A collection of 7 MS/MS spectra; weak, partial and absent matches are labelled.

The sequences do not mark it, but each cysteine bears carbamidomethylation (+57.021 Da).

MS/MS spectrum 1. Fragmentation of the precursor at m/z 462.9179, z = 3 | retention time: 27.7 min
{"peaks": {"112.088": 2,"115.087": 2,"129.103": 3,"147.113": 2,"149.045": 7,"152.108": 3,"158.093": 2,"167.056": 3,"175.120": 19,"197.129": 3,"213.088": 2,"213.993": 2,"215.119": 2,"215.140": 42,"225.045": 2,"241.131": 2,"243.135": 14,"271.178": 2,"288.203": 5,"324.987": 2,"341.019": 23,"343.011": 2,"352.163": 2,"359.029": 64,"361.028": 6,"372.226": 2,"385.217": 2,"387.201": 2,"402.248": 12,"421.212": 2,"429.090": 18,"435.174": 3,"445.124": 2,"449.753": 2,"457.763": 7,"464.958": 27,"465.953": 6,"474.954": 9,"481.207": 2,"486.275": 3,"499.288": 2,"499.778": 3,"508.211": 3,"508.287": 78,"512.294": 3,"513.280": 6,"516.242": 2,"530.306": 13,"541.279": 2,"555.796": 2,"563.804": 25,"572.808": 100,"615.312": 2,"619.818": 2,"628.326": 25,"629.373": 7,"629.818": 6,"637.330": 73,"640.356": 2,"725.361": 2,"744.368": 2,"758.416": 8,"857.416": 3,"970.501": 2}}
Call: LEETREVQNLR (confident, 99%)
Share of listed intensity explained: 66%
From protein: Splicing factor C9orf78 (C9orf78, Q9NZ63)
Observed mass: 1385.732 Da
Peak assignments: 112.09 = imm. R-17 | 158.09 = y1-17 | 175.12 = y1 | 215.14 = a2 | 243.14 = b2 | 271.18 = y2-17 | 288.20 = y2 | 385.22 = y3-17 | 387.20 = internal ETR | 402.25 = y3 | 457.76 = y7^2+ | 499.78 = y8-17^2+ | 508.29 = y8^2+ | 512.29 = y4-18 | 513.28 = y4-17 | 516.24 = internal EETR | 530.31 = y4 | 563.80 = y9-18^2+ | 572.81 = y9^2+ | 628.33 = y10-18^2+ | 629.37 = y5 | 637.33 = y10^2+ | 758.42 = y6

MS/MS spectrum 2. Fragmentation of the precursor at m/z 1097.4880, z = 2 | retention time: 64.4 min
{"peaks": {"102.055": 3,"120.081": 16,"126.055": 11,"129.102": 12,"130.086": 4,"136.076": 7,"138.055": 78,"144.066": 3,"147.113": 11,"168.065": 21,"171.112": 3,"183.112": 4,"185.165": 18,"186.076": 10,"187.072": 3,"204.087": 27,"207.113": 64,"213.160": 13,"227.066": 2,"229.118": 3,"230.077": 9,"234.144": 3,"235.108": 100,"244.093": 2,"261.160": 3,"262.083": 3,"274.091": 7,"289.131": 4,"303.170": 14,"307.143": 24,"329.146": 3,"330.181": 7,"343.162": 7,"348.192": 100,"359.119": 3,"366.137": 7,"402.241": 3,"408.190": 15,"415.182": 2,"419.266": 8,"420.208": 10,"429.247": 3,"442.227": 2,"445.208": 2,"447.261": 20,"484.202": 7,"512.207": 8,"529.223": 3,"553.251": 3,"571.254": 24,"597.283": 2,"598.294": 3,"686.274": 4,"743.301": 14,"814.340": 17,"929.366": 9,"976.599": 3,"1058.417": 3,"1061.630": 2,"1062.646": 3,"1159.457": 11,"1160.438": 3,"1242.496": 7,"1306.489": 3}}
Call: SFLVIDNVM[+15.9949]TEDAGDYTCK (confident, 99%)
Share of listed intensity explained: 69%
From protein: Interleukin-1 receptor-like 1 (IL1RL1, Q01638)
Observed mass: 2192.961 Da
Peak assignments: 102.06 = imm. E | 120.08 = imm. F | 129.10 = y1-18 | 130.09 = y1-17 | 136.08 = imm. Y | 147.11 = y1 | 185.17 = internal LV-28 | 187.07 = internal DA | 207.11 = a2 | 213.16 = internal LV | 229.12 = internal ID | 230.08 = internal DN | 235.11 = b2 | 244.09 = internal DAG | 261.16 = internal FL | 262.08 = internal TC | 289.13 = y2-18 | 307.14 = y2 | 329.15 = internal DNV | 330.18 = b3-18 | 343.16 = internal IDN | 348.19 = b3 | 359.12 = internal DAGD | 408.19 = y3 | 419.27 = a4 | 429.25 = b4-18 | 442.23 = internal VIDN | 447.26 = b4 | 571.25 = y4 | 743.30 = y6 | 814.34 = y7 | 929.37 = y8 | 1058.42 = y9 | 1159.46 = y10 | 1242.50 = y11-64 | 1306.49 = y11

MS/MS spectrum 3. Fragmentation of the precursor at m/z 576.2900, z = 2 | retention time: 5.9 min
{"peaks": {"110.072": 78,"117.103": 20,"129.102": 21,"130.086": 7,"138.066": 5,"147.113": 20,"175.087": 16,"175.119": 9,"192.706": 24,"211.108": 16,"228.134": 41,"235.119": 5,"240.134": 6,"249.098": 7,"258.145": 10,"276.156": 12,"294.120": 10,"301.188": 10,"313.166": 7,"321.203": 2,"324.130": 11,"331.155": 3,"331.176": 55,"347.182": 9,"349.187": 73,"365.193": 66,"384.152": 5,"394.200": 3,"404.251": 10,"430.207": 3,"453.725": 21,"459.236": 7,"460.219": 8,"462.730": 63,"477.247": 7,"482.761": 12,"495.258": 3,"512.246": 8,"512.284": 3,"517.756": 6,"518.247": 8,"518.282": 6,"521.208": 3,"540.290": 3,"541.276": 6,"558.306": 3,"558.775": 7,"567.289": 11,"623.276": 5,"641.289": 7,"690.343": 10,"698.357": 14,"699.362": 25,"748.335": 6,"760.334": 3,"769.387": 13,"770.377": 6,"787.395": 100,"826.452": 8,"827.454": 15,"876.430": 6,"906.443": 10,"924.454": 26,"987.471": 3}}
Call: VQHPNGN[+0.9840]KEK (possible, 50%); VQHPN[+0.9840]GNKEK (possible, 45%)
From protein: Immunoglobulin heavy constant mu (IGHM, P01871)
Observed mass: 1150.565 Da
Peak assignments under the best match: 110.07 = imm. H | 129.10 = y1-18 | 130.09 = y1-17 | 147.11 = y1 | 211.11 = b2-17 | 228.13 = b2 | 235.12 = internal HP | 258.15 = y2-18 | 276.16 = y2 | 347.18 = b3-18 | 365.19 = b3 | 384.15 = internal PNGN[+0.9840] | 394.20 = y7^2+ | 404.25 = y3 | 430.21 = b8-17^2+ | 453.73 = y8-18^2+ | 462.73 = y8^2+ | 512.25 = internal PNGN[+0.9840]K | 517.76 = y9-18^2+ | 518.25 = y9-17^2+ | 567.29 = p-18^2+ | 641.29 = internal PNGN[+0.9840]KE | 690.34 = y6 | 748.34 = b7 | 769.39 = y7-18 | 787.40 = y7 | 876.43 = b8 | 906.44 = y8-18 | 924.45 = y8 | 987.47 = b9-18

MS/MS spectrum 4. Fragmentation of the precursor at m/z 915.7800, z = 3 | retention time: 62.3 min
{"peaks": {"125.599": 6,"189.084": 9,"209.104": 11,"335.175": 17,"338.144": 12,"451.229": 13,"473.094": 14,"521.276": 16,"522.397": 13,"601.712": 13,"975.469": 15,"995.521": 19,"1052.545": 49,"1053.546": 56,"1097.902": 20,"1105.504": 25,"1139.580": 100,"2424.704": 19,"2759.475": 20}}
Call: AHELGGFTYETQ[+0.9840]ASLSGPYLTSVMGK (likely, 70%); AHELGGFTYETQASLSGPYLTSVMGK as its M+1 isotope (unlikely, 20%)
From protein: Transcobalamin-2 (TCN2, P20062)
Observed mass: 2744.318 Da
Peak assignments under the best match: 209.10 = b2 | 335.18 = y3 | 338.14 = b3 | 451.23 = b4 | 521.28 = y5 | 995.52 = y9 | 1052.55 = y10 | 1053.55 = y10 M+1 | 1105.50 = b10 | 1139.58 = y11

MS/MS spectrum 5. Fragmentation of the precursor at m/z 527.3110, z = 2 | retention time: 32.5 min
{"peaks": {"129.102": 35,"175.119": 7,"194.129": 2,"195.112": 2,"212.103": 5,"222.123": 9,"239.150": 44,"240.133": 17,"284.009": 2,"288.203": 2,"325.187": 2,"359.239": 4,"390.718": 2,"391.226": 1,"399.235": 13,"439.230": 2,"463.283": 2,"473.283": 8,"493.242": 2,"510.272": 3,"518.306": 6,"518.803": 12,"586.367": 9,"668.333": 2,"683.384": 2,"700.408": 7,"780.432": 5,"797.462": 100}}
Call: QKPNLNAIR (confident, 99%)
Share of listed intensity explained: 82%
From protein: Histone deacetylase 7 (HDAC7, Q8WUI4)
Observed mass: 1052.607 Da
Peak assignments: 175.12 = y1 | 212.10 = internal PN | 239.15 = b2-18 | 240.13 = b2-17 | 288.20 = y2 | 325.19 = internal PNL | 359.24 = y3 | 390.72 = y7-17^2+ | 399.24 = y7^2+ | 439.23 = internal PNLN | 463.28 = y8^2+ | 473.28 = y4 | 518.31 = p-18^2+ | 518.80 = p-17^2+ | 586.37 = y5 | 683.38 = y6-17 | 700.41 = y6 | 780.43 = y7-17 | 797.46 = y7

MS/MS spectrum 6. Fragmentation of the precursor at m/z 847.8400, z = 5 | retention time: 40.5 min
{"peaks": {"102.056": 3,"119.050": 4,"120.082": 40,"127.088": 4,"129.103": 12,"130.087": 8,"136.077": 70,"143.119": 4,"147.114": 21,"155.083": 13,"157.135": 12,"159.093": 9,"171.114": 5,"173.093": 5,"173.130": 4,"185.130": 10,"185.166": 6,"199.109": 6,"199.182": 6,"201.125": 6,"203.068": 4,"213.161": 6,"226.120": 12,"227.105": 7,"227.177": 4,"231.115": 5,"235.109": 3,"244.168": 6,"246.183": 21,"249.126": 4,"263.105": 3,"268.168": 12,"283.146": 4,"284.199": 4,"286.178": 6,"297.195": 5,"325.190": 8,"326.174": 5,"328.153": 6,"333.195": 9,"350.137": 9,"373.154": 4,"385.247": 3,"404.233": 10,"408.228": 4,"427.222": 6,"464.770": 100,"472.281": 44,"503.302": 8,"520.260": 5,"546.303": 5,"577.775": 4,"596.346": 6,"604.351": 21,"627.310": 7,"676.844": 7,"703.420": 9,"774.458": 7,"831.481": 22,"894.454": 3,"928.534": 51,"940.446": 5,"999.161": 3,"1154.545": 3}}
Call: ANPTVTLFPPSSEELQANKATLVCLISDFYPGAVTVAWK (probable, 90%)
Share of listed intensity explained: 74%
Observed mass: 4234.164 Da
Peak assignments: 102.06 = imm. E | 120.08 = imm. F | 127.09 = internal PG-28 | 129.10 = y1-18 | 130.09 = y1-17 | 136.08 = imm. Y | 143.12 = internal AV-28 | 147.11 = y1 | 155.08 = internal PG | 159.09 = imm. W | 171.11 = internal AV | 173.09 = internal AT | 173.13 = internal TV-28 | 185.17 = internal LV-28 | 199.11 = internal PT | 199.18 = internal LI-28 | 201.13 = internal TV | 203.07 = internal SD | 213.16 = internal LV | 226.12 = internal PGA | 227.18 = internal LI | 235.11 = internal DF-28 | 263.11 = internal DF | 268.17 = internal ATL-18 | 283.15 = b3 | 286.18 = internal ATL | 325.19 = internal PGAV | 333.20 = y2 | 350.14 = internal SDF | 385.25 = internal ATLV | 404.23 = y3 | 464.77 = y9^2+ | 503.30 = y4 | 546.30 = y10^2+ | 604.35 = y5 | 703.42 = y6 | 774.46 = y7 | 831.48 = y8 | 928.53 = y9

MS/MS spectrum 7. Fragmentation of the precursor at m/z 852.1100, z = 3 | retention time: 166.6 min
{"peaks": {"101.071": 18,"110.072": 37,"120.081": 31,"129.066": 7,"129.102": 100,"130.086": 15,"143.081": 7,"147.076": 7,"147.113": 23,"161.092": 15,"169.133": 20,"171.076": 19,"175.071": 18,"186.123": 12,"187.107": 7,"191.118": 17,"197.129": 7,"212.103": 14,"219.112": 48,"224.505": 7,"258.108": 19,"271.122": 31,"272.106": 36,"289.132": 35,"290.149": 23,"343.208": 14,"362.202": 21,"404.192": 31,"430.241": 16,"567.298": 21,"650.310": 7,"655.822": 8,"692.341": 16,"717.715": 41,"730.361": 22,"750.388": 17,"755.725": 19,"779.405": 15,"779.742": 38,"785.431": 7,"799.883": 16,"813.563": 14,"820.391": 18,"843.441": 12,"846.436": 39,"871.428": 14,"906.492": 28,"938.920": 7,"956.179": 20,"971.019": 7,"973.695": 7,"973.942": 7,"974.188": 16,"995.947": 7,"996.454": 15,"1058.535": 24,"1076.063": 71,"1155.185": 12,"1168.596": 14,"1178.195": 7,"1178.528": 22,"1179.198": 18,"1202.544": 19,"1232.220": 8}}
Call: FAANPNQNKN[+0.9840]VALLSQLYHSPAR (likely, 80%); FAANPNQN[+0.9840]KNVALLSQLYHSPAR (unlikely, 15%)
From protein: ELAV-like protein 1 (ELAVL1, Q15717)
Observed mass: 2553.308 Da
Peak assignments under the best match: 101.07 = imm. Q | 110.07 = imm. H | 120.08 = imm. F | 191.12 = a2 | 219.11 = b2 | 290.15 = b3 | 343.21 = y3 | 404.19 = b4 | 430.24 = y4 | 567.30 = y5 | 730.36 = y6 | 755.73 = y20^3+ | 779.41 = y21^3+ | 779.74 = y21^3+ M+1 | 843.44 = y7 | 846.44 = p-17^3+ | 906.49 = y16^2+ | 1058.54 = y9 | 1076.06 = y19^2+ | 1168.60 = y21^2+

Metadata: Sampled organism(s): Homo sapiens. The proteins had been digested by trypsin. Fragmentation by HCD.